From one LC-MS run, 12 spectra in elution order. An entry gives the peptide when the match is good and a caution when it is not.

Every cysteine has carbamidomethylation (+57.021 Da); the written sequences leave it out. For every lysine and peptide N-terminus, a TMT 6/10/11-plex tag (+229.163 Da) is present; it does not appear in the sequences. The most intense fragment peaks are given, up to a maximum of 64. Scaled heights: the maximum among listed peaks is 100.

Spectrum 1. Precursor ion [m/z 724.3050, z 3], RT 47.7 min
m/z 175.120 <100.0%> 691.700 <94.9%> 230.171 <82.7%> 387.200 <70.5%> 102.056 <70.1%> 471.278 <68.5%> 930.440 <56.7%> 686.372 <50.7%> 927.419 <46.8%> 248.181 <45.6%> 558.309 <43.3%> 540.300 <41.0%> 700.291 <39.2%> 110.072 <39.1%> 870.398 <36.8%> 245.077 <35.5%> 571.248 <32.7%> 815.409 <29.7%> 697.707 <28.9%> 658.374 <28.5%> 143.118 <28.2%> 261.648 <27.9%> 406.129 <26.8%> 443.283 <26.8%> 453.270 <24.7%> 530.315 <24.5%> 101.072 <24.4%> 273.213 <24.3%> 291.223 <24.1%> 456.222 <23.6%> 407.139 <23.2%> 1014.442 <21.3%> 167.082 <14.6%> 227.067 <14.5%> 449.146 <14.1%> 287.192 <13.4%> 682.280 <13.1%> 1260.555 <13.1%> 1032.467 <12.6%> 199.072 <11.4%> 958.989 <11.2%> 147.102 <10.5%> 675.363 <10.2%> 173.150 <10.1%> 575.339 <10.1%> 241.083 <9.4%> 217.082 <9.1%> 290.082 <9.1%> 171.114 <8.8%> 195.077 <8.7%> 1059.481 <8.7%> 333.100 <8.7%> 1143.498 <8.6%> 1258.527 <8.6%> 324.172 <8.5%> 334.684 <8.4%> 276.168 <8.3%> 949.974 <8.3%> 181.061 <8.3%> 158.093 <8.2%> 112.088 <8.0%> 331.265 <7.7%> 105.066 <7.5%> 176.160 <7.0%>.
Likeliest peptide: GPSSQEDESGGLEDS[Phospho]PDR
Estimated confidence: 0.99
Other contenders: -
What each peak is: y1 at 175.120; y3 at 387.200; b1 at 287.192; b3 at 471.278; b4 at 558.309; b5 at 686.372; b6 at 815.409; b7 at 930.440; b8 at 1059.481; b11 at 1260.555; y1-NH3 at 158.093; y4-H3PO4 at 456.222; y5-H3PO4 at 571.248; y6-H3PO4 at 700.291; y8-H3PO4 at 870.398; y9-H3PO4 at 927.419; y10-H3PO4 at 1014.442; y11-H3PO4 at 1143.498; y12-H3PO4 at 1258.527; b3-H2O at 453.270; b4-H2O at 540.300; a3 at 443.283; a4 at 530.315; a5 at 658.374; GL-CO internal at 143.118; GL internal at 171.114; ES-H2O internal at 199.072; ES internal at 217.082; ED-H2O internal at 227.067; ED internal at 245.077; Q immonium at 101.072; E immonium at 102.056; R-NH3 immonium at 112.088; cleaved tag at 230.171

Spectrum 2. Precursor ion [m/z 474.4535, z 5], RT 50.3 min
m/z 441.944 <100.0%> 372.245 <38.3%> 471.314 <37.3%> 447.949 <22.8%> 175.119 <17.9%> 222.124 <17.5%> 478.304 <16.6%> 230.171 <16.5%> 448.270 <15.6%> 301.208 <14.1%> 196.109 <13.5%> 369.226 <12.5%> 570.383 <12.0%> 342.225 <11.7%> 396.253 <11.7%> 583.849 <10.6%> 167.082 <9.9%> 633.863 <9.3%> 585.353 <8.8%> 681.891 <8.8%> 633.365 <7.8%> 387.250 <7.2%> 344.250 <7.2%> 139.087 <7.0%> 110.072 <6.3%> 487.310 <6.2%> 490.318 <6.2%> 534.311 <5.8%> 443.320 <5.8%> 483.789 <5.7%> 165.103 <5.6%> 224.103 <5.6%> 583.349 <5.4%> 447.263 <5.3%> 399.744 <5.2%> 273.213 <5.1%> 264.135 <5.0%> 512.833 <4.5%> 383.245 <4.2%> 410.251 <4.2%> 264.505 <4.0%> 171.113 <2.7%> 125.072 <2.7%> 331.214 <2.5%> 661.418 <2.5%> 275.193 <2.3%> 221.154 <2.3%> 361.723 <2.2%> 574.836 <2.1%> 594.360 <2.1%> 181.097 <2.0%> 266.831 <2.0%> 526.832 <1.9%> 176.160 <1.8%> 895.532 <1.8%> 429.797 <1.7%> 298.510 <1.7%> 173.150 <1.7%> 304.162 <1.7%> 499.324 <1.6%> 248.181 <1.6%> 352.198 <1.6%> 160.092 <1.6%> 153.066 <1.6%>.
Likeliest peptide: AAVVT[Phospho]LQS[Phospho]AYRGMKVR
Estimated confidence: 0.35
Other contenders: AAVVT[Phospho]LQSAY[Phospho]RGMKVR (prob. 0.30); AAVVTLQS[Phospho]AY[Phospho]RGMKVR (prob. 0.25)
These differ only in where the modification sits.
What each peak is for the leading candidate: y1 at 175.119; b1 at 301.208; b2 at 372.245; b3 at 471.314; b4 at 570.383; a1 at 273.213; a2 at 344.250; a3 at 443.320; cleaved tag at 230.171

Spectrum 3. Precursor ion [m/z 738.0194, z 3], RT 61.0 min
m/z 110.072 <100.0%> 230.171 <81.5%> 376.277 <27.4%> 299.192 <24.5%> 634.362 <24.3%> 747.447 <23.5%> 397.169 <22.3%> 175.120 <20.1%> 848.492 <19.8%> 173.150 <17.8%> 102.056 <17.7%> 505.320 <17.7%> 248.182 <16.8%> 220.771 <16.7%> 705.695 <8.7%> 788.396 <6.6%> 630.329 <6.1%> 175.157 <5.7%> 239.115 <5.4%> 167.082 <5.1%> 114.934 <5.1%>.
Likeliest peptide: S[Phospho]PSESAEETHTLEEK
Estimated confidence: 0.65
Other contenders: SPSESAEET[Phospho]HTLEEK (prob. 0.15); SPSES[Phospho]AEETHTLEEK (prob. 0.05)
These differ only in where the modification sits.
What each peak is for the leading candidate: y1 at 376.277; y2 at 505.320; y3 at 634.362; y4 at 747.447; y5 at 848.492; b1 at 397.169; TH internal at 239.115; E immonium at 102.056; H immonium at 110.072; cleaved tag at 230.171

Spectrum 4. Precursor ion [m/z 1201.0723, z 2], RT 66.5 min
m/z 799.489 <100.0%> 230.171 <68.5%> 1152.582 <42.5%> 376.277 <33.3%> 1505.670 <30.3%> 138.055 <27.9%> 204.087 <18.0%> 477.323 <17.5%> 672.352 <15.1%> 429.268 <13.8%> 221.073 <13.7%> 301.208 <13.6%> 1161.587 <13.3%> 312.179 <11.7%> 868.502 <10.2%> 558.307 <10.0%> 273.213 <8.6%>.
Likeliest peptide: AQENYEGGEEVS[Phospho]PPQTK
Estimated confidence: 0.98
Other contenders: -
What each peak is: y1 at 376.277; y2 at 477.323; y5 at 799.489; b1 at 301.208; b2 at 429.268; b3 at 558.307; b4 at 672.352; a1 at 273.213; cleaved tag at 230.171

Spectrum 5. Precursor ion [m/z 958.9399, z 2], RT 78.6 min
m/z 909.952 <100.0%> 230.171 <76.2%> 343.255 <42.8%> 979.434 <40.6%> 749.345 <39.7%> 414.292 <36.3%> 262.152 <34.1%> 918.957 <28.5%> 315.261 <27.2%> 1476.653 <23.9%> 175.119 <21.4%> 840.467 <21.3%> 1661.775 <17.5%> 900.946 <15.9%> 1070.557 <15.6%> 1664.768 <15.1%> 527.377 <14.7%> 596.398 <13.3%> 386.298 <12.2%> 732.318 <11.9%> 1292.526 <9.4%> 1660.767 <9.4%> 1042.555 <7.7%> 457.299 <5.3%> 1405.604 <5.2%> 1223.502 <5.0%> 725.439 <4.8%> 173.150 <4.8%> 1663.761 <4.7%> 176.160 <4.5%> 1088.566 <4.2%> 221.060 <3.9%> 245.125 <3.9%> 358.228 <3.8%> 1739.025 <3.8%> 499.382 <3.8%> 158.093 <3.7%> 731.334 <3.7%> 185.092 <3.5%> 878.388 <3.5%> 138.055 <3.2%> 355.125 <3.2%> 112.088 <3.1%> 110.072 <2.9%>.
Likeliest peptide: LALS[Phospho]EDTEPSSSESR
Estimated confidence: 0.99
Other contenders: -
What each peak is: y1 at 175.119; y2 at 262.152; y7 at 749.345; y8 at 878.388; y9 at 979.434; y11 at 1223.502; b1 at 343.255; b2 at 414.292; b3 at 527.377; y1-NH3 at 158.093; y2-NH3 at 245.125; y7-H2O at 731.334; y7-NH3 at 732.318; y12-H3PO4 at 1292.526; y13-H3PO4 at 1405.604; y14-H3PO4 at 1476.653; b4-H3PO4 at 596.398; b5-H3PO4 at 725.439; b6-H3PO4 at 840.467; b8-H3PO4 at 1070.557; a1 at 315.261; a2 at 386.298; a3 at 499.382; p-H3PO4^2 at 909.952; PS internal at 185.092; R-NH3 immonium at 112.088; cleaved tag at 230.171

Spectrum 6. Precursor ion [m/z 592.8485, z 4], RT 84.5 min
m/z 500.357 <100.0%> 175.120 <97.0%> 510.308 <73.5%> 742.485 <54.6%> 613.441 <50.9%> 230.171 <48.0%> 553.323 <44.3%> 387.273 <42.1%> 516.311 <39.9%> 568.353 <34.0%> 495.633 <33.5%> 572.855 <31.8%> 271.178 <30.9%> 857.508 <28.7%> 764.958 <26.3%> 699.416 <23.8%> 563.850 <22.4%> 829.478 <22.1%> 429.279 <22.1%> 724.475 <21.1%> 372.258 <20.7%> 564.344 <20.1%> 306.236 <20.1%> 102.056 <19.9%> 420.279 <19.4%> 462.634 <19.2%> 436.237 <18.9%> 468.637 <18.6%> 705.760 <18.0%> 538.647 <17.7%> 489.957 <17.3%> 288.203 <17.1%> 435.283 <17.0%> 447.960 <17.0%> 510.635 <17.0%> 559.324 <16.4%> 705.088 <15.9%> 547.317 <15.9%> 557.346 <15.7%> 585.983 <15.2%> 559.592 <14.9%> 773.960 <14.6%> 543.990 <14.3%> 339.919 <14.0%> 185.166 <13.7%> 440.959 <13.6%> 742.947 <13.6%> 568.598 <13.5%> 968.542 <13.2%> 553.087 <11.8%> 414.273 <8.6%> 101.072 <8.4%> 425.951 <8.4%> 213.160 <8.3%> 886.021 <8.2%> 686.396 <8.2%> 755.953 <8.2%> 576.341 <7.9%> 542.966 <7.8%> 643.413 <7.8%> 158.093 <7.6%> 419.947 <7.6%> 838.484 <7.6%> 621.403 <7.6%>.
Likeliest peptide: KKTS[Phospho]GNQDEILVIR
Estimated confidence: 0.60
Other contenders: KKT[Phospho]SGNQDEILVIR (prob. 0.35)
These differ only in where the modification sits.
What each peak is for the leading candidate: y1 at 175.120; y2 at 288.203; y3 at 387.273; y4 at 500.357; y5 at 613.441; y6 at 742.485; y7 at 857.508; b8^3 at 542.966; b9^3 at 585.983; y1-NH3 at 158.093; y2-NH3 at 271.178; y6-H2O at 724.475; y8-NH3 at 968.542; b6-H3PO4^2 at 643.413; b8-H3PO4^2 at 764.958; b9-H3PO4^2 at 829.478; b10-H3PO4^2 at 886.021; p-H3PO4^4 at 568.353; LV-CO internal at 185.166; LV internal at 213.160; Q immonium at 101.072; E immonium at 102.056; cleaved tag at 230.171

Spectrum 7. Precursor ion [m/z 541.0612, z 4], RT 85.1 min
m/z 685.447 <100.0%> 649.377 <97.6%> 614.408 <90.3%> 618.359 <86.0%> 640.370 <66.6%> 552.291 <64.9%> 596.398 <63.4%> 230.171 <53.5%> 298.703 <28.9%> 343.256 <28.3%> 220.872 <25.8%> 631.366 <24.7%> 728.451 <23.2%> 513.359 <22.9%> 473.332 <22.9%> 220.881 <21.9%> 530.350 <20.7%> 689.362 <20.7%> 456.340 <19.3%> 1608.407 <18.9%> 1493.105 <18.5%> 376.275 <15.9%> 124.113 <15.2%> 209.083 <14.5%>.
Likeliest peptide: LIGTAVPQRTS[Phospho]PTGPK
Estimated confidence: 0.85
Other contenders: LIGTAVPQRT[Phospho]SPTGPK (prob. 0.15)
These differ only in where the modification sits.
What each peak is for the leading candidate: y1 at 376.275; y2 at 473.332; y3 at 530.350; y5 at 728.451; y10^2 at 689.362; b1 at 343.256; b2 at 456.340; b3 at 513.359; b4 at 614.408; b5 at 685.447; y10-H3PO4^2 at 640.370; b4-H2O at 596.398; cleaved tag at 230.171

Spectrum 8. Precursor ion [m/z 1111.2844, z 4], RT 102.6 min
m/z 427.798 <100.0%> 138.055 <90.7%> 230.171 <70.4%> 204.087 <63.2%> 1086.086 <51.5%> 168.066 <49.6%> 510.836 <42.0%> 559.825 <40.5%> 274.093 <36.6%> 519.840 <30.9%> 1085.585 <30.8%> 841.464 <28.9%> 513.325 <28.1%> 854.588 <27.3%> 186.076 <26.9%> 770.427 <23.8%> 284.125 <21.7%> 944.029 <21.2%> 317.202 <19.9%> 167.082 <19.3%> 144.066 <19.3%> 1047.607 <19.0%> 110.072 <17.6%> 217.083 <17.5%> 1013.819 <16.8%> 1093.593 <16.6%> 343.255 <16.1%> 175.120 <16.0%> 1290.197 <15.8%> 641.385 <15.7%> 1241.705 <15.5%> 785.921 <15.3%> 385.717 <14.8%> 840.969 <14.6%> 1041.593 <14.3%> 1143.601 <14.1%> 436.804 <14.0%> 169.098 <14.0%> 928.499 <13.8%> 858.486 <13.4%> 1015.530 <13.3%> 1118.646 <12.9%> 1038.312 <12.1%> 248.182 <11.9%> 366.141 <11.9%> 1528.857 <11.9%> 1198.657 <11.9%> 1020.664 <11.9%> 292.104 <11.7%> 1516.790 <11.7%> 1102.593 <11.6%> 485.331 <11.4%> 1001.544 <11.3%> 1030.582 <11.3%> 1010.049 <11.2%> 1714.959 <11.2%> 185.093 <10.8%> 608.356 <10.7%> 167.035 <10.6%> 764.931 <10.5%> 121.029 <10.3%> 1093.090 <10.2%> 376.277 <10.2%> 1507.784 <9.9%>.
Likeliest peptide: SPVQEASSATDTDTNS[Phospho]QEDPADTASVSSLSLSTGYTKR
Estimated confidence: 0.25
Other contenders: SPVQEASSAT[Phospho]DTDTNSQEDPADTASVSSLSLSTGYTKR (prob. 0.25); SPVQEASSATDT[Phospho]DTNSQEDPADTASVSSLSLSTGYTKR (prob. 0.20); SPVQEASSATDTDT[Phospho]NSQEDPADTASVSSLSLSTGYTKR (prob. 0.15); none of these (prob. 0.15)
These differ only in where the modification sits.
What each peak is for the leading candidate: y1 at 175.120; y7 at 1041.593; y9 at 1241.705; y12 at 1528.857; y12^2 at 764.931; y14 at 1714.959; y16^2 at 944.029; y17^2 at 1001.544; y19^2 at 1085.585; b1 at 317.202; b3 at 513.325; b4 at 641.385; b5 at 770.427; b6 at 841.464; b7 at 928.499; b8 at 1015.530; a3 at 485.331; DPA internal at 284.125; cleaved tag at 230.171; y19^2 13C at 1086.086

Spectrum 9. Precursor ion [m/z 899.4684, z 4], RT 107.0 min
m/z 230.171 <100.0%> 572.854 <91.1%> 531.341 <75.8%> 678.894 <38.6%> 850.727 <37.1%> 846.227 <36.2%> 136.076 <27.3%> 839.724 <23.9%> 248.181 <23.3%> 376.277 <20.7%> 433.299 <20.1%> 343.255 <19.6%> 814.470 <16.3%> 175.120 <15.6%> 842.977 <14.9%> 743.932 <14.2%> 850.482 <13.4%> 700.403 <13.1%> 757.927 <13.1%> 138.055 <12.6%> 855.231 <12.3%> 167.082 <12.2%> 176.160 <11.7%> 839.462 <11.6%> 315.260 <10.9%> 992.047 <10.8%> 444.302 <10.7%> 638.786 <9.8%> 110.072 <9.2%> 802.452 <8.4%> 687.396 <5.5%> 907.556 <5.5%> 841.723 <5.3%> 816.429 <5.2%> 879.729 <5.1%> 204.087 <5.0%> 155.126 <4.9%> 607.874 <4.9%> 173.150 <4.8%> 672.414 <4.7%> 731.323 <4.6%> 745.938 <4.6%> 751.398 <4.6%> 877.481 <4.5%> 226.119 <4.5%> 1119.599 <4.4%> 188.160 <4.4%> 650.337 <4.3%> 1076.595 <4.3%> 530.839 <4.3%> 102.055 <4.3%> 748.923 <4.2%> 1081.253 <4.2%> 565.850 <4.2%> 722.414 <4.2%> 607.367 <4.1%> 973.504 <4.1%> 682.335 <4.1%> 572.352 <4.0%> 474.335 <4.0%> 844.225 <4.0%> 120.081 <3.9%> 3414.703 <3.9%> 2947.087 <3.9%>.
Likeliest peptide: ITVEKDPDSALGISDGET[Phospho]S[Phospho]PSSKGK
Estimated confidence: 0.55
Other contenders: ITVEKDPDSALGIS[Phospho]DGETS[Phospho]PSSKGK (prob. 0.40)
These differ only in where the modification sits.
What each peak is for the leading candidate: y1 at 376.277; y2 at 433.299; y6^2 at 531.341; b1 at 343.255; b2 at 444.302; b4 at 672.414; b6^2 at 572.854; b8^2 at 678.894; b9^2 at 722.414; b10^2 at 757.927; b11^2 at 814.470; b12^2 at 842.977; y7-H3PO4^2 at 565.850; b10-H2O^2 at 748.923; b15-NH3^2 at 992.047; a1 at 315.260; E immonium at 102.055; cleaved tag at 230.171

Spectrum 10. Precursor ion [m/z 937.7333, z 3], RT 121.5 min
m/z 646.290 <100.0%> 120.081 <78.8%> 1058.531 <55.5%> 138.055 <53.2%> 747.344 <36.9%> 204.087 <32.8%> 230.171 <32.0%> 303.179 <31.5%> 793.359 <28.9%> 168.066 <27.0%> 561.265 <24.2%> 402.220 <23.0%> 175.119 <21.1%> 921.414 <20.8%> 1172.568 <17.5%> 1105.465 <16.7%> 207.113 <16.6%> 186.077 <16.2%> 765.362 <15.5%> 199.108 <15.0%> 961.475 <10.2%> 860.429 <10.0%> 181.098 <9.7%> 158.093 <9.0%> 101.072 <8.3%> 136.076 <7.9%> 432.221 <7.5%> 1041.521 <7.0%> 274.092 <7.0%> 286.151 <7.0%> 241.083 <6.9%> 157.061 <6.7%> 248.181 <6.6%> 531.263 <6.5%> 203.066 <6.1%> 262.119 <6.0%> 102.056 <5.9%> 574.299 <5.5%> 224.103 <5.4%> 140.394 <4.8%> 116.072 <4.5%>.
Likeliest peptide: GDEDFQS[Phospho]DSDSFNPTLWEEQR
Estimated confidence: 0.60
Other contenders: GDEDFQSDSDS[Phospho]FNPTLWEEQR (prob. 0.20); GDEDFQSDS[Phospho]DSFNPTLWEEQR (prob. 0.20)
These differ only in where the modification sits.
What each peak is for the leading candidate: y1 at 175.119; y2 at 303.179; y3 at 432.221; y4 at 561.265; y5 at 747.344; y6 at 860.429; y7 at 961.475; y8 at 1058.531; y9 at 1172.568; b2 at 402.220; b3 at 531.263; b4 at 646.290; b5 at 793.359; b6 at 921.414; y1-NH3 at 158.093; y2-NH3 at 286.151; b8-H3PO4 at 1105.465; a5 at 765.362; PT-H2O internal at 181.098; PT internal at 199.108; DS internal at 203.066; FN internal at 262.119; Q immonium at 101.072; E immonium at 102.056; F immonium at 120.081; cleaved tag at 230.171

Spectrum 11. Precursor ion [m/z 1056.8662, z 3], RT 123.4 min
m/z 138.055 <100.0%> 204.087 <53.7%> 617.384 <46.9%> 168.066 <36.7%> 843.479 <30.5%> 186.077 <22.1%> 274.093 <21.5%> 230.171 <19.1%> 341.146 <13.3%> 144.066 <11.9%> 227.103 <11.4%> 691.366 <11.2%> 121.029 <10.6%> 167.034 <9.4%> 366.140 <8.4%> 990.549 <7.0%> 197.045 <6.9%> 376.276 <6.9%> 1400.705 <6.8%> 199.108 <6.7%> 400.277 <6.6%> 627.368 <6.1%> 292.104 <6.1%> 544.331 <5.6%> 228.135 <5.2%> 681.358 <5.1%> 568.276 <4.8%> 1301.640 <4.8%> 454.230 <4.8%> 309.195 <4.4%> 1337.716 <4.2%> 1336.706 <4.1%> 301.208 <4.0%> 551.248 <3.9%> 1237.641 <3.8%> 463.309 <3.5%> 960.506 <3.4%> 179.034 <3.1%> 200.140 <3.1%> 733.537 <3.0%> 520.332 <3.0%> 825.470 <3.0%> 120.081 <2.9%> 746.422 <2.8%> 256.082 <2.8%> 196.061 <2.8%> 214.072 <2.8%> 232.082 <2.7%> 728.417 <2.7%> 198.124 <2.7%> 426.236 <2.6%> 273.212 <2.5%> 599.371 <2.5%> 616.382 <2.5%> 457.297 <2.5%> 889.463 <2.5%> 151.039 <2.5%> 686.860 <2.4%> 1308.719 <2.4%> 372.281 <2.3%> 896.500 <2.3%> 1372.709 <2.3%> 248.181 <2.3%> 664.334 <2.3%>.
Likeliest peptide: AVGSM[Oxidation]PTAGSAGS[Phospho]VPENLNLFPEPGSK
Estimated confidence: 0.55
Other contenders: AVGSM[Oxidation]PTAGS[Phospho]AGSVPENLNLFPEPGSK (prob. 0.45)
These differ only in where the modification sits.
What each peak is for the leading candidate: y1 at 376.276; y2 at 463.309; y3 at 520.332; y4 at 617.384; y4^2 at 309.195; y5 at 746.422; y6 at 843.479; y7 at 990.549; b1 at 301.208; b2 at 400.277; b3 at 457.297; b4 at 544.331; b5 at 691.366; b7 at 889.463; b8 at 960.506; y4-H2O at 599.371; y5-H2O at 728.417; y6-H2O at 825.470; b5-CH4SO at 627.368; b8-CH4SO at 896.500; b13-H3PO4 at 1301.640; b14-H3PO4 at 1400.705; a1 at 273.212; a2 at 372.281; PEN internal at 341.146; PENL internal at 454.230; PENLN internal at 568.276; PENLNL internal at 681.358; F immonium at 120.081; cleaved tag at 230.171

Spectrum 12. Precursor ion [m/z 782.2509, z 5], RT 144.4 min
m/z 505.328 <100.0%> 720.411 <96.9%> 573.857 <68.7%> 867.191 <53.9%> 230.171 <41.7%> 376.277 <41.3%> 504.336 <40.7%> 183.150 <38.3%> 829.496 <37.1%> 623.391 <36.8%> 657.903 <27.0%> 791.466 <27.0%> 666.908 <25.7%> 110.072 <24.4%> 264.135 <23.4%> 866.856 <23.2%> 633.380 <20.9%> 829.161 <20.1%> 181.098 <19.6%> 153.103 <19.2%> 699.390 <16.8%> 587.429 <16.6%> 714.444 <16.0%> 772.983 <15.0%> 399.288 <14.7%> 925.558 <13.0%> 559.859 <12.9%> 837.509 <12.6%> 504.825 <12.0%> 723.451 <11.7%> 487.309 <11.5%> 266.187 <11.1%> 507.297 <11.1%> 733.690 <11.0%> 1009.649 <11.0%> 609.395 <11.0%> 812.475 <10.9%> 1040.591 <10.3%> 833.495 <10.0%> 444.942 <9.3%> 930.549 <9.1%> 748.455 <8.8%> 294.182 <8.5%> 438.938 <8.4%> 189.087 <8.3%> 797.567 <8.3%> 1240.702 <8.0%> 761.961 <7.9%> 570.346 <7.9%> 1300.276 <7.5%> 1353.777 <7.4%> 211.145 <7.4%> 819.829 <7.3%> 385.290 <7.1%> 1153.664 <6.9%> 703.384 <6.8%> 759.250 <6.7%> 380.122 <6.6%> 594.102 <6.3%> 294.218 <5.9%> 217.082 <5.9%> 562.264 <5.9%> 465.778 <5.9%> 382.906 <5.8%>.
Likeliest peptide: KPLPDHVSIVEPKDEILPTT[Phospho]PISEQK
Estimated confidence: 0.90
Other contenders: KPLPDHVSIVEPKDEILPT[Phospho]TPISEQK (prob. 0.05)
These differ only in where the modification sits.
What each peak is for the leading candidate: y1 at 376.277; y2 at 504.336; y3 at 633.380; y4 at 720.411; y5 at 833.495; y6 at 930.549; y6^2 at 465.778; b1 at 587.429; b1^2 at 294.218; b3 at 797.567; b3^2 at 399.288; b5 at 1009.649; b5^2 at 505.328; b6^2 at 573.857; b6^3 at 382.906; b7^2 at 623.391; b8^2 at 666.908; b8^3 at 444.942; b9^2 at 723.451; b10^2 at 772.983; b11^2 at 837.509; b14^3 at 748.455; b15^3 at 791.466; b16^3 at 829.161; b17^3 at 866.856; y2-NH3 at 487.309; y4-NH3 at 703.384; y7-H3PO4^2 at 507.297; b8-H2O^2 at 657.903; b9-H2O^2 at 714.444; PL-CO internal at 183.150; SE-CO internal at 189.087; PL internal at 211.145; SE internal at 217.082; PTT[Phospho] internal at 380.122; PKD internal at 570.346; EPKD internal at 699.390; PKDEI internal at 812.475; PKDEIL internal at 925.558; H immonium at 110.072; cleaved tag at 230.171; b16^3 13C at 829.496; b17^3 13C at 867.191

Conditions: The sample was obtained from Mus musculus. Experimental condition: method: TMT labelled, phosphopeptide enrichment, LC-MS/MS. Digestion protease: trypsin. Fragmentation was done with HCD.